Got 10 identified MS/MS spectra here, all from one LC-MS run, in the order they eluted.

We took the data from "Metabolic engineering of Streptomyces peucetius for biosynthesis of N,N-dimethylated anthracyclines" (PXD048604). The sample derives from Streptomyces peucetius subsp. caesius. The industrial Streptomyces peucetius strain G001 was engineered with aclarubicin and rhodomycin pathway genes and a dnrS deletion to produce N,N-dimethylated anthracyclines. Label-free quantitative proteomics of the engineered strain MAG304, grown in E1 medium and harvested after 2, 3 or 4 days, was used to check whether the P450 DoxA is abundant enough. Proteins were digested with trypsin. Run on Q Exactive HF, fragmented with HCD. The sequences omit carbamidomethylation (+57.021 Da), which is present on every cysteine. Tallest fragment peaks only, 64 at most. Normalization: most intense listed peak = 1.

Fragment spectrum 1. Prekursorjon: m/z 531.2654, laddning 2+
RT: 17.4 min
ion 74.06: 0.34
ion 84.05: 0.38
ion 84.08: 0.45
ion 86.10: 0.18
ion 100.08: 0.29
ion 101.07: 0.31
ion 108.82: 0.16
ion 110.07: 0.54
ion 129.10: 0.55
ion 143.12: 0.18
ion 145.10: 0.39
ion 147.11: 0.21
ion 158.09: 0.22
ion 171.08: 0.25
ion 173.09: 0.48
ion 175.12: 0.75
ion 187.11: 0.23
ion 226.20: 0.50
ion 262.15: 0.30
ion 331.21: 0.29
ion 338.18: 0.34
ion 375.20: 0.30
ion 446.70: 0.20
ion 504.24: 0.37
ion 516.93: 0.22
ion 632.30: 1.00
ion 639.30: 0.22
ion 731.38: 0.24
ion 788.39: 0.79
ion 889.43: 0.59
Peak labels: 175.12 y1+ +R, 375.20 y3+ +AE, 504.24 y4+ +E, 632.30 y5+ +Q, 731.38 y6+ +V, 788.39 y7+ +G, 889.43 y8+ +T, 173.09 b2+ +AT, 158.09 y1-NH3+, 145.10 a2+, 74.06 imm(T), 84.05 imm(E-H2O), 101.07 imm(Q)
Candidate peptides:
1. ATTGVQEAER (99%)
PTMs: none; Chemical formula: C42H72N14O18; Precursor error: +1.3 ppm; Bond coverage: 7 of 9; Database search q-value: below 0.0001; Measured neutral mass: 1060.516 Da

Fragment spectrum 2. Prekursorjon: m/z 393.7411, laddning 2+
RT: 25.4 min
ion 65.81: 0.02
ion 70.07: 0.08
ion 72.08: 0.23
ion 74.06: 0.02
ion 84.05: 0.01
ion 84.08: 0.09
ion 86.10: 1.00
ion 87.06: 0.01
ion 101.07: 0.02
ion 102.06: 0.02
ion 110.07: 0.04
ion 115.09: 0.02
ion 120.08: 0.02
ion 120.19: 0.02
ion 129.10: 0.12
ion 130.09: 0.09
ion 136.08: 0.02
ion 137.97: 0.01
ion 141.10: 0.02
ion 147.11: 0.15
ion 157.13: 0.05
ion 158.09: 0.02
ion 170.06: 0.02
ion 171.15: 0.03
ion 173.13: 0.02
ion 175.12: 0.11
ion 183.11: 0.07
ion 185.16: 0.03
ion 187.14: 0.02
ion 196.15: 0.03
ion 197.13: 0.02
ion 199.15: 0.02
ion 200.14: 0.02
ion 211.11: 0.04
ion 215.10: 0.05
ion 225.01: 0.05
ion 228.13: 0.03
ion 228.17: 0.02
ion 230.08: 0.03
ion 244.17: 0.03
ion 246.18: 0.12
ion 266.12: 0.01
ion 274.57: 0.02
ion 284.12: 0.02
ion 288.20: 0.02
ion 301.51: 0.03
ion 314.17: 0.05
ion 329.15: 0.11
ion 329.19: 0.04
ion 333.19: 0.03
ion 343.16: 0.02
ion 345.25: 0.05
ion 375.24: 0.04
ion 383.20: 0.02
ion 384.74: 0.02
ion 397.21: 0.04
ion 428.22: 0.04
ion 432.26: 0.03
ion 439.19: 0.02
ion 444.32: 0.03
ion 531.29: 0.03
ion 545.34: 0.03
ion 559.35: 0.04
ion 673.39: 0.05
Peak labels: 147.11 y1+ +K, 246.18 y2+ +V, 345.25 y3+ +V, 444.32 y4+ +V, 559.35 y5+ +D, 673.39 y6+ +N, 228.13 b2+ +LN, 343.16 b3+ +D, 129.10 y1-H2O+, 130.09 y1-NH3+, 228.17 y2-H2O+, 211.11 b2-NH3+, 200.14 a2+, 171.15 VV-CO internal, 199.15 VV internal, 215.10 DV internal, 230.08 ND internal, 314.17 DVV internal, 329.15 NDV internal, 428.22 NDVV internal, 72.08 imm(V), 84.08 imm(K-NH3), 86.10 imm(L/I), 87.06 imm(N)
Candidate peptides:
1. LNDVVVK (99%)
PTMs: none; Chemical formula: C35H63N9O11; Precursor error: +3.7 ppm; Bond coverage: 6 of 6; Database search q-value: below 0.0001; Source protein: Large ribosomal subunit protein uL30 (rpmD, A0ABY6IDS8); Measured neutral mass: 785.468 Da

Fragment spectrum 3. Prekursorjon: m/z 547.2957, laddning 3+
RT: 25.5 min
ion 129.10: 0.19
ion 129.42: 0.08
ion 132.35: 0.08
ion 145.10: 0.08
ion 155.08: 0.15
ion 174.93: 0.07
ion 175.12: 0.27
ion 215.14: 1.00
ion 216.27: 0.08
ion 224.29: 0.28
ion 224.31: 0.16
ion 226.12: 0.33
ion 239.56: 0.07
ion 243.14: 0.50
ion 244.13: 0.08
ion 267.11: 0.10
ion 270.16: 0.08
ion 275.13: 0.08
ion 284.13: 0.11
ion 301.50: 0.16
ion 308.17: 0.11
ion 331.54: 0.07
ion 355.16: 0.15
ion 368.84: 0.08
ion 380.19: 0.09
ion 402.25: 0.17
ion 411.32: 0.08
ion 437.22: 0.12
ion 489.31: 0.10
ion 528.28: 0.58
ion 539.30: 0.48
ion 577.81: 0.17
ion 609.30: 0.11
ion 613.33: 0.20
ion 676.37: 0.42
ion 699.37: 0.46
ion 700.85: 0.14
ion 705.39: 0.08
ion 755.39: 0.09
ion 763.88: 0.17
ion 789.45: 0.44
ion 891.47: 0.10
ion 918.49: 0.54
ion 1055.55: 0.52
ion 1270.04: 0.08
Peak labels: 175.12 y1+ +R, 402.25 y3+ +NL, 539.30 y4+ +H, 270.16 y4++, 676.37 y5+ +H, 789.45 y6+ +L, 918.49 y7+ +E, 1055.55 y8+ +H, 528.28 y8++, 577.81 y9++ +V, 613.33 y10++ +A, 699.37 y12++ +AT, 243.14 b2+ +LE, 755.39 y13-NH3++, 215.14 a2+, 226.12 ATA-H2O internal, 244.13 ATA internal, 267.11 HE internal, 308.17 AVH internal, 380.19 HEL internal, 437.22 AVHE internal
Candidate peptides:
1. LEATAVHELHHNLR (99%)
PTMs: none; Chemical formula: C71H114N24O21; Precursor error: +3.8 ppm; Bond coverage: 10 of 13; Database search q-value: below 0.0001; Measured neutral mass: 1638.865 Da

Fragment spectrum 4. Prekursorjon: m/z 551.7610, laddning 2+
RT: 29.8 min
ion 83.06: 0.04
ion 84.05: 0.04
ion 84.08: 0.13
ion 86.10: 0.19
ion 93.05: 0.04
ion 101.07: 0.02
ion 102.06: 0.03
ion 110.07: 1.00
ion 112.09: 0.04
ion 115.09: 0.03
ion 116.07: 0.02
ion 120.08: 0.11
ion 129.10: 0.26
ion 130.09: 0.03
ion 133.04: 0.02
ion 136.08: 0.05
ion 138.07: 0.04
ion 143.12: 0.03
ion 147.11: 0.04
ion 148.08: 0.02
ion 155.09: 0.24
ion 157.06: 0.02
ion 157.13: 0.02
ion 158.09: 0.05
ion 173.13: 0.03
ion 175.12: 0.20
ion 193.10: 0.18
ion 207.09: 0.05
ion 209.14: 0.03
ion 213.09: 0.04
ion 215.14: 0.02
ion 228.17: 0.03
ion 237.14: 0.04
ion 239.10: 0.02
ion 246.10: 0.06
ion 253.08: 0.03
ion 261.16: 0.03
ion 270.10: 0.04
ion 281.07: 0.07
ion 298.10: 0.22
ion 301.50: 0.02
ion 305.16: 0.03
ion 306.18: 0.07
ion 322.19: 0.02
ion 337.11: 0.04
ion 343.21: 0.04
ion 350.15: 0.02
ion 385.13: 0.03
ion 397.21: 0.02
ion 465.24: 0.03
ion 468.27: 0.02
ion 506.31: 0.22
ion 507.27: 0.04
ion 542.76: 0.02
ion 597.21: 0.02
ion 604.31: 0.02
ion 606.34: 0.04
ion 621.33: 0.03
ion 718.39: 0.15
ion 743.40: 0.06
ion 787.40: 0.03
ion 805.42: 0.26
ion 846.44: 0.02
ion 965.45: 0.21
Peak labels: 175.12 y1+ +R, 322.19 y2+ +F, 506.31 y4+ +LA, 621.33 y5+ +D, 718.39 y6+ +P, 805.42 y7+ +S, 965.45 y8+ +C, 298.10 b2+ +HC, 385.13 b3+ +S, 597.21 b5+ +PD, 158.09 y1-NH3+, 305.16 y2-NH3+, 604.31 y5-NH3+, 270.10 a2+, 213.09 PD internal, 397.21 PDLA internal, 86.10 imm(L/I), 110.07 imm(H), 112.09 imm(R-NH3), 120.08 imm(F), 133.04 imm(C(cam))
Candidate peptides:
1. HCSPDLAFR (99%)
PTMs: only the fixed ones; Chemical formula: C47H71N15O14S; Precursor error: +4.4 ppm; Bond coverage: 7 of 8; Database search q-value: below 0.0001; Measured neutral mass: 1101.507 Da

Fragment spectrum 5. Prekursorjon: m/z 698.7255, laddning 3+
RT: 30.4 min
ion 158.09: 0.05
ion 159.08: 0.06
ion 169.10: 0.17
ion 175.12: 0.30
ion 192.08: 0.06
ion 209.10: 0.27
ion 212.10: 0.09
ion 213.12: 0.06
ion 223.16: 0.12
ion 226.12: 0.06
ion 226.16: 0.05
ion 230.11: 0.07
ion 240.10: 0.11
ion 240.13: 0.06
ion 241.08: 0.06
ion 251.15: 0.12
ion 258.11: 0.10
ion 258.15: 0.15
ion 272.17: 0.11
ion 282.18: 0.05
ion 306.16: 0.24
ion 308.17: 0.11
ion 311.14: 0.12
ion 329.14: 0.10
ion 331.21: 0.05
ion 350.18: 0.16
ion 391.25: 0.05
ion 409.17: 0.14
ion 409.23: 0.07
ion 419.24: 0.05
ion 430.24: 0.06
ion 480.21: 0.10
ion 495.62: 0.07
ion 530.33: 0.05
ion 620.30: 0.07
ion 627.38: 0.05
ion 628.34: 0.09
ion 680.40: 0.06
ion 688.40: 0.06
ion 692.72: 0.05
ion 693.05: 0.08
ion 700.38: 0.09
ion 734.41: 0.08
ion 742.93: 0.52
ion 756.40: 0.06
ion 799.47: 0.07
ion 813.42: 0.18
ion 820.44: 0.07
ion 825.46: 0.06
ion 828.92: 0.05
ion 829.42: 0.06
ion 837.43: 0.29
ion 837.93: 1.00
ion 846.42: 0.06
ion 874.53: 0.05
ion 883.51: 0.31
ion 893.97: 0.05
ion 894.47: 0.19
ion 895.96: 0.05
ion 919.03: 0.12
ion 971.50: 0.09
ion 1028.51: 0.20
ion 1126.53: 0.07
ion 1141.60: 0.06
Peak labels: 175.12 y1+ +R, 409.23 y3+ +PH, 874.53 y7+, 742.93 y14++, 799.47 y15++ +L, 883.51 y17++ +PA, 919.03 y18++ +A, 258.11 b2+ +QE, 329.14 b3+ +A, 158.09 y1-NH3+, 734.41 y14-NH3++, 240.10 b2-H2O+, 241.08 b2-NH3+, 311.14 b3-H2O+, 409.17 b4-NH3+, 480.21 b5-NH3+, 230.11 a2+, 692.72 precursor-H2O+++, 693.05 precursor-NH3+++, 226.12 PAG internal, 240.13 APA internal, 282.18 PAL internal
Candidate peptides:
1. QEAPALPAGAKGEPVLRPHR (90%)
PTMs: none; Chemical formula: C92H152N30O26; Precursor error: +2.5 ppm; Bond coverage: 7 of 19; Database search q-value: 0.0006; Source protein: Aminopeptidase N (pepN, A0ABY6I568); Measured neutral mass: 2093.155 Da

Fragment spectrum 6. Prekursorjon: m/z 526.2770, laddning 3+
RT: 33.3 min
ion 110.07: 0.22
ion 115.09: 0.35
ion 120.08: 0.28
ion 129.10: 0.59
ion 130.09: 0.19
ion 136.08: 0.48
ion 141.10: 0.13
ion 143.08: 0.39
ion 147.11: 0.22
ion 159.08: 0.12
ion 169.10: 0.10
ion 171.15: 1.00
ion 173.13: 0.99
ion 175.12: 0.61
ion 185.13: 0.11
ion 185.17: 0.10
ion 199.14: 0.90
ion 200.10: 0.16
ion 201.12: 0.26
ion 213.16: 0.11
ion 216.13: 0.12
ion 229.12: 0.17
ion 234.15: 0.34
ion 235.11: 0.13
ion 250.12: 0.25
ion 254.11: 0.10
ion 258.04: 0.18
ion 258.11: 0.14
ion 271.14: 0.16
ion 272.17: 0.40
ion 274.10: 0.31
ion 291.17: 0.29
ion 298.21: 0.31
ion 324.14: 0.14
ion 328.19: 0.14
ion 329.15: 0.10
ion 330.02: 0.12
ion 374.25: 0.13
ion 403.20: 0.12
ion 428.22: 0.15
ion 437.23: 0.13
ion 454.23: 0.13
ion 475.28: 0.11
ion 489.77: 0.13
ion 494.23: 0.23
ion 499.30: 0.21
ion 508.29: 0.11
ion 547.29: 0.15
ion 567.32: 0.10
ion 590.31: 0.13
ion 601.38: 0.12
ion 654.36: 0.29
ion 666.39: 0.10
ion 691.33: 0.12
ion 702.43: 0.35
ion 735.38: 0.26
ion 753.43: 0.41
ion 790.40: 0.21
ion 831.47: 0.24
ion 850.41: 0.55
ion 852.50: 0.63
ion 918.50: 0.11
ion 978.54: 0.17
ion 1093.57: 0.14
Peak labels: 175.12 y1+ +R, 374.25 y3+ +AK, 601.38 y5+ +NL, 702.43 y6+ +T, 831.47 y7+ +E, 978.54 y8+ +F, 489.77 y8++, 1093.57 y9+ +D, 547.29 y9++, 143.08 b2+ +AA, 271.14 b3+ +Q, 254.11 b3-NH3+, 115.09 a2+, 258.11 AAD internal, 120.08 imm(F)
Candidate peptides:
1. AAQAAADFETNLAKR (99%)
PTMs: none; Chemical formula: C67H109N21O23; Precursor error: +5.5 ppm; Bond coverage: 9 of 14; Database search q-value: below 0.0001; Source protein: Cellulose-binding protein (OGH68_25175, A0ABY6IFF8); Measured neutral mass: 1575.809 Da
Probably mixed in: VVVVEPGPVR, charge 2, m/z 525.82; its peaks: 199.14 b2+, 298.21 b3+, 654.36 y6+, 753.43 y7+, 852.50 y8+

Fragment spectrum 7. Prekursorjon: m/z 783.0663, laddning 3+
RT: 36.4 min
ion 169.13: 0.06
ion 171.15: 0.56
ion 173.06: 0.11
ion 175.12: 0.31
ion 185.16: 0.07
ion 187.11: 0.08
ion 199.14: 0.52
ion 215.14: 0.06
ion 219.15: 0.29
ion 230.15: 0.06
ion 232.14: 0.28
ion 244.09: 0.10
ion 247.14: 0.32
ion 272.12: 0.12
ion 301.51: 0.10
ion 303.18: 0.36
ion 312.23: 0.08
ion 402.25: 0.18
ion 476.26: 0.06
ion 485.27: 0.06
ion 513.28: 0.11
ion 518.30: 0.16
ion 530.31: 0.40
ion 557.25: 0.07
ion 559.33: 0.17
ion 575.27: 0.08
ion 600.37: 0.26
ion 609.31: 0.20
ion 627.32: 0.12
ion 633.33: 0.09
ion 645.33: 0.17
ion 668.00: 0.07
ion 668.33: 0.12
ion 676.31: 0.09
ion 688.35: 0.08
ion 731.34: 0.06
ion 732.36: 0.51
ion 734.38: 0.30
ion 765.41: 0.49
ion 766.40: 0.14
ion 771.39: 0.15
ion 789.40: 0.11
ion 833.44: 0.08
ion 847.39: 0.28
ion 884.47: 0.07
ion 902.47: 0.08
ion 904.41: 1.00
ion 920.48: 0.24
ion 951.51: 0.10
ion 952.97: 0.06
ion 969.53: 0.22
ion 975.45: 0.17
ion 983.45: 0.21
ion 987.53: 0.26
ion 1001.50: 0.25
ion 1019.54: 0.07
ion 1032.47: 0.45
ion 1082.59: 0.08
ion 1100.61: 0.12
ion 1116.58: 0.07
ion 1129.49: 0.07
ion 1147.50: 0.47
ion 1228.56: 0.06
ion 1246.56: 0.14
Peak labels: 175.12 y1+ +R, 518.30 y5+, 633.33 y6+ +D, 734.38 y7+ +T, 833.44 y8+ +V, 920.48 y9+ +S, 1019.54 y10+ +V, 952.97 y19++, 1001.50 y20++ +P, 668.00 y20+++, 247.14 b2+ +VF, 902.47 y9-H2O+, 1116.58 y11-H2O+, 219.15 a2+, 668.33 y20+++ M+1
Candidate peptides:
1. VFVPPNTTGTQADVSVTDASGKR (90%)
PTMs: none; Chemical formula: C100H163N29O36; Precursor error: -1.9 ppm; Bond coverage: 10 of 22; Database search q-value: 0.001; Measured neutral mass: 2346.177 Da
Probably mixed in: VVITKDETTIVDGAGDSDQVAGR, charge 3, m/z 782.73; its peaks: 199.14 b2+, 232.14 y2+, 303.18 y3+, 312.23 b3+, 402.25 y4+, 530.31 y5+, 645.33 y6+, 732.36 y7+, 847.39 y8+, 904.41 y9+, 975.45 y10+, 987.53 b9+, 1032.47 y11+, 1100.61 b10+, 1147.50 y12+, 1246.56 y13+

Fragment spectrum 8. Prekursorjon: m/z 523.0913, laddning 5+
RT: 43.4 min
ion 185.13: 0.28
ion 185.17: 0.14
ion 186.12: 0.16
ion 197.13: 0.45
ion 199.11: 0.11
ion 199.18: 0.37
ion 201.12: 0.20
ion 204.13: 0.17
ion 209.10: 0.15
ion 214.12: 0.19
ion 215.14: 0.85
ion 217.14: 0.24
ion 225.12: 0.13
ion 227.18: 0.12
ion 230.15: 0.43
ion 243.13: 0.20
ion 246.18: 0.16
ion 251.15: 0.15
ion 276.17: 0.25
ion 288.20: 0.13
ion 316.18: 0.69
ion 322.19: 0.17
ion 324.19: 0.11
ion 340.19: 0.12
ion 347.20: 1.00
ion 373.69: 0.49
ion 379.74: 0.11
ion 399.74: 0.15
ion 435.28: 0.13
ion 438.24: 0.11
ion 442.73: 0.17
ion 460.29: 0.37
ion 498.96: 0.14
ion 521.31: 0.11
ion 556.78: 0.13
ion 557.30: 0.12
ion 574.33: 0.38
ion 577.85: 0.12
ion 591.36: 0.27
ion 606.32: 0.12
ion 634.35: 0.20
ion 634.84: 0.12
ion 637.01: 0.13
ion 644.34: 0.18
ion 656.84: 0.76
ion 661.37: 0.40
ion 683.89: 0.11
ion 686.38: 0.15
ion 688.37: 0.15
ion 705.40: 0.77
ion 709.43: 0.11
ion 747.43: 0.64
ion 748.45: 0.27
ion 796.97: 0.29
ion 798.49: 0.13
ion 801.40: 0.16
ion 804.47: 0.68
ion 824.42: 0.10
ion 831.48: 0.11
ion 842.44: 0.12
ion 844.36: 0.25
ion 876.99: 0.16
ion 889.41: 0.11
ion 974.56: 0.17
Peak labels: 276.17 y2+ +TR, 347.20 y3+ +A, 460.29 y4+ +I, 574.33 y5+ +N, 661.37 y6+ +S, 227.18 b2+ +LL, 435.28 b4+ +AH, 521.31 b9++, 577.85 b10++ +I, 747.43 b13++ +PLE, 796.97 b14++ +V, 876.99 b15++ +C, 644.34 y6-NH3+, 842.44 y8-NH3+, 199.18 a2+, 322.19 LAH internal, 340.19 PLE internal
Candidate peptides:
1. LLAHLAEHRIPLEVCPTSNIATR (99%)
PTMs: only the fixed ones; Chemical formula: C114H191N35O33S; Precursor error: +5.2 ppm; Bond coverage: 12 of 22; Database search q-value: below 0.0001; Measured neutral mass: 2610.420 Da

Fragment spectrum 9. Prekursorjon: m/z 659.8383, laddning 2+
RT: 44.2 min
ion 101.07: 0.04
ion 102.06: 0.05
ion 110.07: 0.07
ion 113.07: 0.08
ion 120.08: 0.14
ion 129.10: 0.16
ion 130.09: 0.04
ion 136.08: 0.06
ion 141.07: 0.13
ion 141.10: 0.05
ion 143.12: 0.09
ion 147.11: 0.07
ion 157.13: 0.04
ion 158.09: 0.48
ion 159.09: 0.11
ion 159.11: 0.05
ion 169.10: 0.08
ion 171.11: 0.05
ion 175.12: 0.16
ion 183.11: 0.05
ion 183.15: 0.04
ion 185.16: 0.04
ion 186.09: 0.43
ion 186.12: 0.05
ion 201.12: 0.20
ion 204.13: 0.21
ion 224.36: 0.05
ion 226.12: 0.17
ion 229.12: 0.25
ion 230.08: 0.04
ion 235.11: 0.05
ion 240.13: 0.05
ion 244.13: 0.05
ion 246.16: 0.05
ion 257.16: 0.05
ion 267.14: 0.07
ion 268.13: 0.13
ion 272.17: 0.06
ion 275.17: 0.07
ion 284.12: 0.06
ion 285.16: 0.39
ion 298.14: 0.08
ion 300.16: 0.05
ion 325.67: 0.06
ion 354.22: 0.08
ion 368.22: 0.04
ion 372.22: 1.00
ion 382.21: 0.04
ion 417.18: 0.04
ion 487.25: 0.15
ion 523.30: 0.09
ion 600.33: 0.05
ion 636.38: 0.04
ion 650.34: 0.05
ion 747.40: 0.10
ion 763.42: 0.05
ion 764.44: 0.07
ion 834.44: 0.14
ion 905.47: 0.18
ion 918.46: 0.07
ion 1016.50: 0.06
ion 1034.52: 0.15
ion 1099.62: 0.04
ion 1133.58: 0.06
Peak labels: 147.11 y1+ +K, 204.13 y2+ +G, 275.17 y3+ +A, 372.22 y4+ +P, 487.25 y5+ +D, 600.33 y6+ +L, 747.40 y7+ +F, 834.44 y8+ +S, 905.47 y9+ +A, 1034.52 y10+ +E, 1133.58 y11+ +V, 186.09 b2+ +NA, 285.16 b3+ +V, 129.10 y1-H2O+, 130.09 y1-NH3+, 186.12 y2-H2O+, 354.22 y4-H2O+, 1016.50 y10-H2O+, 267.14 b3-H2O+, 268.13 b3-NH3+, 158.09 a2+, 257.16 a3+, 141.10 PA-CO internal, 143.12 AV-CO internal, 169.10 PA internal, 171.11 AV internal, 201.12 VE-CO internal, 226.12 PAG internal, 229.12 VE internal, 235.11 SF internal, 284.12 DPA internal, 300.16 AVE internal, 102.06 imm(E), 120.08 imm(F)
Candidate peptides:
1. NAVEASFLDPAGK (99%)
PTMs: none; Chemical formula: C58H91N15O20; Precursor error: +4.2 ppm; Bond coverage: 11 of 12; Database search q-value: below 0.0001; Source protein: Adenosine deaminase (OGH68_26735, A0ABY6ICG8); Measured neutral mass: 1317.662 Da

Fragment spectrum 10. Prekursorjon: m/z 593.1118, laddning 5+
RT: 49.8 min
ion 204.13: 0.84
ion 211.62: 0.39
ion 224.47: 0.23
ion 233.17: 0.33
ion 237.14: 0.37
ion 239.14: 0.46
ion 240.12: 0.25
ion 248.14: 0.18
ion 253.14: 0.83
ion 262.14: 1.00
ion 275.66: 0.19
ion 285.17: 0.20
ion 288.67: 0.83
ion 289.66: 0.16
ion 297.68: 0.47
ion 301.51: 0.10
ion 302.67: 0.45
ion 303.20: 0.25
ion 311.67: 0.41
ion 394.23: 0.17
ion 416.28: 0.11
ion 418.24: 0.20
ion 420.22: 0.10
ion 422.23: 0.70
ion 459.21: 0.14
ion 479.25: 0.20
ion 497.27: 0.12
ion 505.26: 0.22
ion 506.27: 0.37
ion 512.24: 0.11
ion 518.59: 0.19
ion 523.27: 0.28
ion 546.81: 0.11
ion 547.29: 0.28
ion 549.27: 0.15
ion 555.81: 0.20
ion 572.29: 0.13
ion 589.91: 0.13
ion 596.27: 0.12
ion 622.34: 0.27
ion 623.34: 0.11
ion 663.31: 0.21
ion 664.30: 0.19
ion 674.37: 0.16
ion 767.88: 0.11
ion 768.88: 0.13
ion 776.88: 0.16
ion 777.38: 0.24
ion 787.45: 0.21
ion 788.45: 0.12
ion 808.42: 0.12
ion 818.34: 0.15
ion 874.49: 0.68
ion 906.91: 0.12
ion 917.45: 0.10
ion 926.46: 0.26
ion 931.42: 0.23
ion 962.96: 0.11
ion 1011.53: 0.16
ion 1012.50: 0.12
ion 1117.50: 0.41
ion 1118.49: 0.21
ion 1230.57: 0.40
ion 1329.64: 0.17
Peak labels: 204.13 y2+ +GK, 303.20 y3+ +V, 416.28 y4+ +L, 674.37 y6+ +EE, 787.45 y7+ +L, 394.23 y7++, 874.49 y8+ +S, 1011.53 y9+ +H, 506.27 y9++, 555.81 y10++ +V, 285.17 b3+ +RAG, 422.23 b4+ +H, 211.62 b4++, 523.27 b5+ +T, 262.14 b5++, 622.34 b6+ +V, 311.67 b6++, 776.88 b14++, 926.46 b17++ +LAD, 497.27 y9-H2O++, 546.81 y10-H2O++, 547.29 y10-NH3++, 505.26 b5-H2O+, 253.14 b5-H2O++, 302.67 b6-H2O++, 767.88 b14-H2O++, 917.45 b17-H2O++, 237.14 VH internal, 459.21 SLEE internal, 777.38 b14++ M+1
Candidate peptides:
1. RAGHTVIGYDRNPDLADVHSLEELVGK (99%)
PTMs: none; Chemical formula: C128H205N39O42; Precursor error: +4.1 ppm; Bond coverage: 13 of 26; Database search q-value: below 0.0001; Measured neutral mass: 2960.523 Da